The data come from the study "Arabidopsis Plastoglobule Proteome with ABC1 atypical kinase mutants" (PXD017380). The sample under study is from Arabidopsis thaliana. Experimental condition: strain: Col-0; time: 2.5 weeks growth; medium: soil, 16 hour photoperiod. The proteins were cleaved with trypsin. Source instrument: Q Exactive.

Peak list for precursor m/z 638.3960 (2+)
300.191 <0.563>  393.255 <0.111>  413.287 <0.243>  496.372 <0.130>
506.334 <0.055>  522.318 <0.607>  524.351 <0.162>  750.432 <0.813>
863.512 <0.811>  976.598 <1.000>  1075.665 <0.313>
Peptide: SLVLILDLPHR (99%)
Modified residues: none
Theoretical neutral mass: 1274.7711 Da
Precursor error: +5.0 ppm
Bond coverage: 5 of 10
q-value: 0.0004
Neutral mass: 1274.777 Da
Peak labels: 522.32 y4, 750.43 y6 +LD, 863.51 y7 +I, 976.60 y8 +L, 1075.67 y9 +V, 300.19 b3 +SLV